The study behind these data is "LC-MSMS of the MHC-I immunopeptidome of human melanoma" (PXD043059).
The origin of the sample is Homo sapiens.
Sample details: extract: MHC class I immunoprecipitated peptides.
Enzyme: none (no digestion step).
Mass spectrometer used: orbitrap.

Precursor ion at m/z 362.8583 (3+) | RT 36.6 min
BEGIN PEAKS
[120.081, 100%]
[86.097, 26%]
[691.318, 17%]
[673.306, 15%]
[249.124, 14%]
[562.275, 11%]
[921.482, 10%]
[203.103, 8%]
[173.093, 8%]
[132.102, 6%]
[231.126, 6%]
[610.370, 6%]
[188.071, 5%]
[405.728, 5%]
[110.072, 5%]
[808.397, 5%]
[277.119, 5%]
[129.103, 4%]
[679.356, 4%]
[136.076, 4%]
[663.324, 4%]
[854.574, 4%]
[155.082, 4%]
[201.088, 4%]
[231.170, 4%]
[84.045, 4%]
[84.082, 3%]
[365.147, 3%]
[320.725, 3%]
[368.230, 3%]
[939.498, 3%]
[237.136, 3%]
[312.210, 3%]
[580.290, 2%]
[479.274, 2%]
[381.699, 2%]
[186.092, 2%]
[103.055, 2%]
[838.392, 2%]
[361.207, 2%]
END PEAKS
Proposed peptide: FEAENKHVI [near certain, 99%]
Molecular formula: C49H75N13O15 | Mass error: +2.3 ppm | Explained intensity: 66% | Bonds covered: 6 of 8 | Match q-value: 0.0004 | From protein: RNA-binding protein 12 (RBM12, Q9NTZ6) | Residues: 439-447 | Species: Homo sapiens | Order taken from the database: A3-E4, N5-K6
Fragment ions: 132.10 y1, 231.17 y2, 368.23 y3, 610.37 y5, 405.73 y7(2+), 939.50 y8, 277.12 b2, 361.21 y6-18(2+), 921.48 y8-18, 838.39 b7-18, 249.12 a2, 173.09 int EA-28, 201.09 int EA, 237.14 int HV, 479.27 int NKHV, 84.05 Imm-E-18, 84.08 Imm-K-17, 86.10 Imm-L/I, 110.07 Imm-H, 120.08 Imm-F